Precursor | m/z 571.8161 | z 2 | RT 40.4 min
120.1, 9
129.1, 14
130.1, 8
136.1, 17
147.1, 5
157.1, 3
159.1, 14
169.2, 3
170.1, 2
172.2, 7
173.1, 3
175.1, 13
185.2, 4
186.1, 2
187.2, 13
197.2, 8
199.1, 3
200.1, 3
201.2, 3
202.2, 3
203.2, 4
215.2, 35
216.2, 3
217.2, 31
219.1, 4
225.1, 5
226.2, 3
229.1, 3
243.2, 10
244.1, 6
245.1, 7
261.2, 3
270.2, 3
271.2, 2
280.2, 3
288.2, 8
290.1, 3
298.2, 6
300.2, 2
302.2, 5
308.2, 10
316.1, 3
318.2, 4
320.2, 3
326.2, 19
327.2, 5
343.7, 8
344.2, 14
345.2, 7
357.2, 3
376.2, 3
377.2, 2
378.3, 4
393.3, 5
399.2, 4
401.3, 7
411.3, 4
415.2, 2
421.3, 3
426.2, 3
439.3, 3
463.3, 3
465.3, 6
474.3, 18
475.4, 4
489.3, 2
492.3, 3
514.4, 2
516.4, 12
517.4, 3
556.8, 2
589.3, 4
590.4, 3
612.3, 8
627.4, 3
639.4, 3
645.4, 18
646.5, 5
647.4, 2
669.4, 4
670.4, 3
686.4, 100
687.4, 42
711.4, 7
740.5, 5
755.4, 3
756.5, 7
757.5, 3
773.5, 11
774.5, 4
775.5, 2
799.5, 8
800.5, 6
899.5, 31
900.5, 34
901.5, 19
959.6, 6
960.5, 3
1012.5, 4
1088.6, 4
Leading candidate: EITIPDWIR
Match probability: 99%
Chemical formula: C53H83N13O15; Calculated mass: 1141.6132 Da; Precursor error: +3.9 ppm; Share of listed intensity explained: 44%; Cleavages seen: 7 of 8; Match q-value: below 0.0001; Precursor neutral mass: 1141.618 Da
Explained peaks: 686.4: y5, 687.4: y5 13C, 215.2: a2, 900.5: y7, 901.5: y7 13C, 326.2: b3-H2O, 474.3: y3, 344.2: b3, 159.1: Imm-W, 175.1: y1, 243.2: b2, 799.5: y6, 288.2: y2, 225.1: b2-H2O, 589.3: y4, 475.4: y3 13C, 439.3: b4-H2O, 157.1: y1-H2O, 316.1: a3

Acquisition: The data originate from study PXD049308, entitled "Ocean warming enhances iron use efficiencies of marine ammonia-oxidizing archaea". Material from Nitrosopumilus maritimus SCM1 was analysed. Recorded for this sample: strain: SCM1; material: whole cells; medium: trace metal clean medium with 1 mM ammonia. The peptides come from proteins digested with trypsin. Instrument: Orbitrap Fusion. Expect fragment mass errors of up to 0.5 m/z.